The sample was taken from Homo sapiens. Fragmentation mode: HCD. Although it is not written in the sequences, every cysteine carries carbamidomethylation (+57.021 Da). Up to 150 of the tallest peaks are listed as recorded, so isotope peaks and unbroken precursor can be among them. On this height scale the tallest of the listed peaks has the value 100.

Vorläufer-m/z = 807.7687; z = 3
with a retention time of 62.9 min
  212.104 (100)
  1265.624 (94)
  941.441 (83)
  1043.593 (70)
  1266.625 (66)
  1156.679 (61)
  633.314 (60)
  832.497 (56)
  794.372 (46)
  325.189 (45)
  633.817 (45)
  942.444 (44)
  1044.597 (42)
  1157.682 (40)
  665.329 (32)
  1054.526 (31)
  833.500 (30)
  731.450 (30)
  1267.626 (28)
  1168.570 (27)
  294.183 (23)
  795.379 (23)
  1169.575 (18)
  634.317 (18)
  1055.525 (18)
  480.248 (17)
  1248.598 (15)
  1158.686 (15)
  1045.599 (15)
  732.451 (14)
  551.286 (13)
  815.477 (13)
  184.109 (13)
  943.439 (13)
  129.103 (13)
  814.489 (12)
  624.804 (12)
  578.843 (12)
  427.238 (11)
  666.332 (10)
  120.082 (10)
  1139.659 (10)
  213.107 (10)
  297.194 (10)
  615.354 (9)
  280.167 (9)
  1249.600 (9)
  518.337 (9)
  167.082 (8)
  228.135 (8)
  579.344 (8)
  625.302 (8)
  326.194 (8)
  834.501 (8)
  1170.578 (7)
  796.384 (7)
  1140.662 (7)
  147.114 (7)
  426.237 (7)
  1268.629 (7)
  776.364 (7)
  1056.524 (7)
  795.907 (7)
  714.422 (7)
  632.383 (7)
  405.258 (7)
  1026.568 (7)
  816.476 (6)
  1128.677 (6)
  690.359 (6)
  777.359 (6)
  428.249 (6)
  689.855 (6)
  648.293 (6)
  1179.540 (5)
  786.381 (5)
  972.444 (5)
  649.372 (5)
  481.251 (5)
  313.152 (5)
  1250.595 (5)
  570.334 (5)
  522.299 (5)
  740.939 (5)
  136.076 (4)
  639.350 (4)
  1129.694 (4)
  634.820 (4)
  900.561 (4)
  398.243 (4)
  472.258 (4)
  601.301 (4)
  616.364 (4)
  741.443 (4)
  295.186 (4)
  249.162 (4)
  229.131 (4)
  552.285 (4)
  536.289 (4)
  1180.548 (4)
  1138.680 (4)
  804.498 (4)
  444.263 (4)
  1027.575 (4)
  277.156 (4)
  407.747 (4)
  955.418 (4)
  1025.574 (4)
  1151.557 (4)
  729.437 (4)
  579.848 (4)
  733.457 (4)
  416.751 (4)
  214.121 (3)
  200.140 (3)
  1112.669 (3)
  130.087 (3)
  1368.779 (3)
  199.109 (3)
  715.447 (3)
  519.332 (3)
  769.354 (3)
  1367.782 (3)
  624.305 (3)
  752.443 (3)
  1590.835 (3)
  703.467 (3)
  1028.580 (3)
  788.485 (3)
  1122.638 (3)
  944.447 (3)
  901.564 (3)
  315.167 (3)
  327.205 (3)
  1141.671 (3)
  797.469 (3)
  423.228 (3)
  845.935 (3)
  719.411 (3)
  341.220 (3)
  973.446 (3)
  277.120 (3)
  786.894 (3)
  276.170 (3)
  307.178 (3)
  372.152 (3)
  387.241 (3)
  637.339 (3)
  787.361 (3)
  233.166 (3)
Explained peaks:
| m/z | ion |
|---|---|
| 212.104 | internal PN |
| 1265.624 | y11 |
| 941.441 | y8 |
| 1043.593 | b9 |
| 1266.625 | y11 isotope |
| 1156.679 | b10 |
| 633.314 | y11^2+ |
| 832.497 | b7 |
| 794.372 | y7 |
| 325.189 | internal PNL |
| 633.817 | y11^2+ isotope |
| 942.444 | y8 isotope |
| 1044.597 | b9 isotope |
| 1157.682 | b10 isotope |
| 665.329 | y6 |
| 1054.526 | y9 |
| 833.500 | b7 isotope |
| 731.450 | b6 |
| 1267.626 | y11 2nd isotope |
| 1168.570 | y10 |
| 294.183 | y2 |
| 795.379 | y7 isotope |
| 1169.575 | y10 isotope |
| 634.317 | y11^2+ 2nd isotope |
| 1055.525 | y9 isotope |
| 480.248 | y4 |
| 1248.598 | y11-NH3 |
| 1158.686 | b10 2nd isotope |
| 1045.599 | b9 2nd isotope |
| 732.451 | b6 isotope |
| 551.286 | y5 |
| 815.477 | b7-NH3 |
| 184.109 | internal PN-CO |
| 943.439 | y8 2nd isotope |
| 129.103 | y1-H2O |
| 814.489 | b7-H2O |
| 624.804 | y11-NH3^2+ |
| 578.843 | b10^2+ |
| 666.332 | y6 isotope |
| 120.082 | Imm-F |
| 1139.659 | b10-NH3 |
| 213.107 | internal PN isotope |
| 615.354 | b5-NH3 |
| 1249.600 | y11-NH3 isotope |
| 518.337 | b4 |
| 228.135 | internal LN |
| 579.344 | b10^2+ isotope |
| 625.302 | y11-NH3^2+ isotope |
| 326.194 | internal PNL isotope |
| 834.501 | b7 2nd isotope |
| 1170.578 | y10 2nd isotope |
| 796.384 | y7 2nd isotope |
| 1140.662 | b10-NH3 isotope |
| 147.114 | y1 |
| 426.237 | internal TPNL |
| 1268.629 | y11 3rd isotope |
| 776.364 | y7-H2O |
| 1056.524 | y9 2nd isotope |
| 714.422 | b6-NH3 |
| 632.383 | b5 |
| 1026.568 | b9-NH3 |
| 816.476 | b7-NH3 isotope |
| 1128.677 | a10 |
| 690.359 | y12^2+ isotope |
| 689.855 | y12^2+ |
| 649.372 | internal PNLPNL |
| 481.251 | y4 isotope |
| 313.152 | internal TPN |
| 1250.595 | y11-NH3 2nd isotope |
| 570.334 | b10-NH3^2+ |
| 522.299 | b9^2+ |
| 740.939 | b13^2+ |
| 136.076 | Imm-Y |
| 634.820 | y11^2+ 3rd isotope |
| 472.258 | internal PNLF |
| 601.301 | internal PNLFE |
| 741.443 | b13^2+ isotope |
| 295.186 | y2 isotope |
| 552.285 | y5 isotope |
| 536.289 | internal PNLPN |
| 804.498 | a7 |
| 1027.575 | b9-NH3 isotope |
| 277.156 | y2-NH3 |
| 407.747 | b7-H2O^2+ |
| 1025.574 | b9-H2O |
| 579.848 | b10^2+ 2nd isotope |
| 733.457 | b6 2nd isotope |
| 416.751 | b7^2+ |
| 214.121 | internal NV |
| 200.140 | internal LN-CO |
| 130.087 | y1-NH3 |
| 1368.779 | b12 isotope |
| 199.109 | internal TP |
| 1367.782 | b12 |
| 624.305 | y11-H2O^2+ |
| 1028.580 | b9-NH3 2nd isotope |
| 944.447 | y8 3rd isotope |
| 315.167 | internal NVT |
| 327.205 | internal LNV |
| 1141.671 | b10-NH3 2nd isotope |
| 423.228 | y3 |
| 845.935 | y15^2+ |
| 341.220 | internal ILN |
| 277.120 | internal FE |
| 786.894 | y14-NH3^2+ |
| 276.170 | y2-H2O |
| 372.152 | internal ENAG |
| 387.241 | b3-H2O |
Best hit: KYILNVTPNLPNLFENAGEFK (firm)
Modifications: none; Theoretical neutral mass: 2420.2740 Da; Explained intensity: 90%; Bond coverage: 16 of 20; Taxon: Homo sapiens